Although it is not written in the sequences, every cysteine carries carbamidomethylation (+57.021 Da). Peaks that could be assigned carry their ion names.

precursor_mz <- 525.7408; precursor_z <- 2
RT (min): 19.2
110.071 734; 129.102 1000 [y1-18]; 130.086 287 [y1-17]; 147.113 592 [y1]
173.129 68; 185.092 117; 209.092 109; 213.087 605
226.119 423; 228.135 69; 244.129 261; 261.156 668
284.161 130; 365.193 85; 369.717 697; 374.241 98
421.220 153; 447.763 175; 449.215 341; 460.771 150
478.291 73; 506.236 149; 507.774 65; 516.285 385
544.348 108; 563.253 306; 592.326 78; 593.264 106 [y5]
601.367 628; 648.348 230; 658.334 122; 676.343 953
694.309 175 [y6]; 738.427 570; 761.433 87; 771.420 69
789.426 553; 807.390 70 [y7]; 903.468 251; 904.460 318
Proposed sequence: ENLTDMEAK
Estimated confidence: probable, 90%
Mods: none | Chemical formula: C42H71N11O18S | Calculated mass: 1049.4699 Da | Error: -2.7 ppm | Matched intensity: 18% | Bond coverage: 4 of 8 | From protein: CAP-Gly domain-containing linker protein 1 (Clip1, Q922J3) | Location: 853-861 | Taxon: Mus musculus | Measured neutral mass: 1049.467 Da

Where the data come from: The sample analysed here came from Mus musculus. Recorded for this sample: material: primary myoblasts; genotype: floxed control (Tnf flox); time: 2 days differentiation; extract: cytoplasmic protein fraction. Cleavage enzyme: trypsin. MS instrument: Orbitrap Exploris 480 | fragmentation: HCD.